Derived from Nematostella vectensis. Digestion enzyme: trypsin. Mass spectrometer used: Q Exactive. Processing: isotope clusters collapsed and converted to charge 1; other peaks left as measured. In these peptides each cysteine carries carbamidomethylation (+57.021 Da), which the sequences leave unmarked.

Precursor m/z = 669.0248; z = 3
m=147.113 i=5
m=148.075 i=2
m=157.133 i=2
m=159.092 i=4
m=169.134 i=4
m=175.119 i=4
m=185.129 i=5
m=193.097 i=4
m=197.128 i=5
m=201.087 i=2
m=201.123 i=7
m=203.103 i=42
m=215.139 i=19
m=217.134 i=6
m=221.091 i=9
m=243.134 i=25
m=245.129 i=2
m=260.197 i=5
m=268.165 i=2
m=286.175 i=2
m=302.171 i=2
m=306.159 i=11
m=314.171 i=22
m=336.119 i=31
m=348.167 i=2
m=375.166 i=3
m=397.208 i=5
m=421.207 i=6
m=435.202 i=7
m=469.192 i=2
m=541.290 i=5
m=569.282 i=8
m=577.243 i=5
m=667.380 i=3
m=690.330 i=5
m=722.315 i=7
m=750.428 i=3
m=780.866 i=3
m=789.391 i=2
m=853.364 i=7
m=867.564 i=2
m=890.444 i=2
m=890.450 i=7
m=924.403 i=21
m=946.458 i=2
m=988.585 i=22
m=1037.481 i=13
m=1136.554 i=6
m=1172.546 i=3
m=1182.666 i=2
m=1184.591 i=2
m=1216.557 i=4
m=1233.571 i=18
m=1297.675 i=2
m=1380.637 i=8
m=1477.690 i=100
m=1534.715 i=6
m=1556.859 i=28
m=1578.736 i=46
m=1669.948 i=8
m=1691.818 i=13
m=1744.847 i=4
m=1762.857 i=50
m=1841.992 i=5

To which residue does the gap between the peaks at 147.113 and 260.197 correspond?
With a residue mass of 113.084, leucine or isoleucine (L/I) matches the gap of 113.084.

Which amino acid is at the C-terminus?
K, lysine.

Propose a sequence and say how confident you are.
YGDIGGFLGHPVNSFALIK, 99%

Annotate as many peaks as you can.
147.113 = y1; 193.097 = a2; 221.091 = b2; 260.197 = y2; 336.119 = b3; 750.428 = y14^2; 988.585 = y9; 1182.666 = y11; 1556.859 = y15; 1669.948 = y16; 1841.992 = y18

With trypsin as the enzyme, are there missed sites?
There are none.

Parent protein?
procollagen-proline 4-dioxygenase (NEMVEDRAFT_v1g120225, A7SJ24), residues 43 to 61 (other genes whose proteins hold it: 1).

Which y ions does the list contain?
y1, y2, y9, y11, y14, y15, y16 and y18.